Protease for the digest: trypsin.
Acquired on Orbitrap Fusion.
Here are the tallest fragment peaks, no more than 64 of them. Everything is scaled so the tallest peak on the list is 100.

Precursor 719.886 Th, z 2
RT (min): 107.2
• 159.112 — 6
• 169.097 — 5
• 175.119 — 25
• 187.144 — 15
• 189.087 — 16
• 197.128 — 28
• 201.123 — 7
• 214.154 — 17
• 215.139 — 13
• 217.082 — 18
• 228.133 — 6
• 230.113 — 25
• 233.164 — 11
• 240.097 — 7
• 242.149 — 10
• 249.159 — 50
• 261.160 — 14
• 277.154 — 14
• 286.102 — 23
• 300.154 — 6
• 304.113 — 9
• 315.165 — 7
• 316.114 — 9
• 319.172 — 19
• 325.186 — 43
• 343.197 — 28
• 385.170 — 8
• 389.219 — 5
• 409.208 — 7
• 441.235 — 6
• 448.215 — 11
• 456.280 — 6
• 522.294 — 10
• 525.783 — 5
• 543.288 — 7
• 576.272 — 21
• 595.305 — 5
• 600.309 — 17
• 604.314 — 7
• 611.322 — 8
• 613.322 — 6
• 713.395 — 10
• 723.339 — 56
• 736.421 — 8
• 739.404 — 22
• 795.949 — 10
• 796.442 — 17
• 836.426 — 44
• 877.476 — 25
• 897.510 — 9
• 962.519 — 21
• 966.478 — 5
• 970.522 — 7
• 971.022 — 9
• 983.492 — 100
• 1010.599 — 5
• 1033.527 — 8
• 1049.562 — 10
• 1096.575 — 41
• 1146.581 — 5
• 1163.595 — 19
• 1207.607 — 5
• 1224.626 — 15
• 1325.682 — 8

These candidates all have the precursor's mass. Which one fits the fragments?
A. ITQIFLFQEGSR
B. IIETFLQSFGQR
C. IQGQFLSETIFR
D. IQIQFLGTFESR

It is A, ITQIFLFQEGSR. Count of matched b and y ions: 13 for A, 2 for B, 3 for C and 3 for D.

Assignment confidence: very high, 99%
Marked peaks: y1 +R at 175.119, y3 +GS at 319.172, y4 +E at 448.215, y5 +Q at 576.272, y6 +F at 723.339, y7 +L at 836.426, y8 +F at 983.492, y9 +I at 1096.575, y10 +Q at 1224.626, y11 +T at 1325.682, b2 +IT at 215.139, b3 +Q at 343.197, b4 +I at 456.280, y10-NH3 at 1207.607, y10-NH3++ at 604.314, b2-H2O at 197.128, b3-H2O at 325.186, a2 at 187.144, internal QI-CO at 214.154, internal TQ at 230.113, internal IF-CO at 233.164, internal QI at 242.149, internal IF at 261.160, internal QIF at 389.219
Likely interfering peptide: EGEILALLGPNGAGK (2+), giving b3 at 316.114, y6 at 543.288, y7 at 600.309, b6 at 613.322, y8 at 713.395, y10 at 897.510, y11 at 1010.599